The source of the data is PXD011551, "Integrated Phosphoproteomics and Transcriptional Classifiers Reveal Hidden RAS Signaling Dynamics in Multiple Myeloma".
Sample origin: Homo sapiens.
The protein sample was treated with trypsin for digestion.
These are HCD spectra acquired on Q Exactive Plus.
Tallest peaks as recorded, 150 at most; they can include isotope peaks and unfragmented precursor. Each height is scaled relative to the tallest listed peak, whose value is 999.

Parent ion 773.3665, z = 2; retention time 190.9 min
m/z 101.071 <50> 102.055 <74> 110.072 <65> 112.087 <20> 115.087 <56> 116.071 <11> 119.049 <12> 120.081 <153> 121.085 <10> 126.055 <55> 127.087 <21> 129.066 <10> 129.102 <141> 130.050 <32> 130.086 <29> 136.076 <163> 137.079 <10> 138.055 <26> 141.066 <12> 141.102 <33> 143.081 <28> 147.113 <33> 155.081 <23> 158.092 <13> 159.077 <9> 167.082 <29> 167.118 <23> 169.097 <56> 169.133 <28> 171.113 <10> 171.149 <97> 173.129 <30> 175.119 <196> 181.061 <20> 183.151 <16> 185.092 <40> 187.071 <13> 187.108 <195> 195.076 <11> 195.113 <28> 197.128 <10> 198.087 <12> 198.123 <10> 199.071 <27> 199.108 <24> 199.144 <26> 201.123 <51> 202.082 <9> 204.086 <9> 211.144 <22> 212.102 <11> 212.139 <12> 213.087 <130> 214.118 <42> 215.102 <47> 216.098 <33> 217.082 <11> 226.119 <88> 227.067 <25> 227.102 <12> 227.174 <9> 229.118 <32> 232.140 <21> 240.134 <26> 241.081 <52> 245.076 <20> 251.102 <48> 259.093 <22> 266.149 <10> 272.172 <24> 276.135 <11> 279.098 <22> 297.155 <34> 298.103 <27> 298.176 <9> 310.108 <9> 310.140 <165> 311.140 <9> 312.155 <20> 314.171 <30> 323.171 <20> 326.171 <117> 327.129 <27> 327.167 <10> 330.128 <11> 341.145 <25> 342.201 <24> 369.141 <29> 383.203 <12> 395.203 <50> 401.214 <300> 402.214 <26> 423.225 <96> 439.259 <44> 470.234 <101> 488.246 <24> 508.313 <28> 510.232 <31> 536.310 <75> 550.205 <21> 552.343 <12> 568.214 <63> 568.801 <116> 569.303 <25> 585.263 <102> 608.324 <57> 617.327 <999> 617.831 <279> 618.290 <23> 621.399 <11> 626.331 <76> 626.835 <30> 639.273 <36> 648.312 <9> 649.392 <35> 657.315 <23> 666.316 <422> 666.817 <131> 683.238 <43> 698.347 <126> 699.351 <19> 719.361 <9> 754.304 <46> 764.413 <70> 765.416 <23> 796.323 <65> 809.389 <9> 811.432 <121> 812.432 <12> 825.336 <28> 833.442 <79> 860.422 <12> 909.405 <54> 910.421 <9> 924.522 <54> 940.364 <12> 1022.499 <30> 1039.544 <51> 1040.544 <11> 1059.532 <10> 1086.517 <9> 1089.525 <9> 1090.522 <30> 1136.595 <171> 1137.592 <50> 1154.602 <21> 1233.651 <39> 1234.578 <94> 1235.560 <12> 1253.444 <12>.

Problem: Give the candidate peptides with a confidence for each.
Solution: DVPPDILLDS(ph)PER
Certainty: 99%

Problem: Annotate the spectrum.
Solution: 102.055 = imm. E, 112.087 = imm. R-NH3, 158.092 = y1-NH3, 167.118 = int(PP-CO), 169.133 = int(VP-CO), 175.119 = y1, 185.092 = int(PD-CO), 187.108 = a2, 195.113 = int(PP), 197.128 = int(VP), 199.108 = int(PE-CO), 201.123 = int(DI-CO), 213.087 = int(PD), 215.102 = b2, 227.102 = int(PE), 227.174 = int(IL), 229.118 = int(DI), 310.140 = int(PPD), 311.140 = int(PPD) M+1, 312.155 = b3, 326.171 = int(PDI), 342.201 = int(DIL), 383.203 = y3-H2O, 401.214 = y3, 402.214 = y3 M+1, 423.225 = int(PPDI), 470.234 = y4-H3PO4, 536.310 = int(PPDIL), 550.205 = y4-H2O, 552.343 = int(PDILL), 568.214 = y4, 568.801 = y10-H3PO4^2+, 569.303 = y10-H3PO4^2+ M+1, 585.263 = y5-H3PO4, 617.327 = y11-H3PO4^2+, 617.831 = y11-H3PO4^2+ M+1, 649.392 = int(PPDILL), 657.315 = y11-H2O^2+, 666.316 = y11^2+, 666.817 = y11^2+ M+1, 683.238 = y5, 698.347 = y6-H3PO4, 699.351 = y6-H3PO4 M+1, 796.323 = y6, 811.432 = y7-H3PO4, 812.432 = y7-H3PO4 M+1, 909.405 = y7, 924.522 = y8-H3PO4, 1022.499 = y8, 1039.544 = y9-H3PO4, 1040.544 = y9-H3PO4 M+1, 1136.595 = y10-H3PO4, 1137.592 = y10-H3PO4 M+1, 1233.651 = y11-H3PO4, 1234.578 = y10

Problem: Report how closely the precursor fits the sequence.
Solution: The error is +3.9 ppm, given a calculated m/z of 773.3635.

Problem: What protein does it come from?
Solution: Nipped-B-like protein (NIPBL, Q6KC79), residues 309 to 321.

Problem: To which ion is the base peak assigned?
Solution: The identity of the m/z 617.327 peak is y11-H3PO4^2+: the last 11 residues (PPDILLDSPER), charge 2+ after loss of phosphoric acid.

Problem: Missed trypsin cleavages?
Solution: No.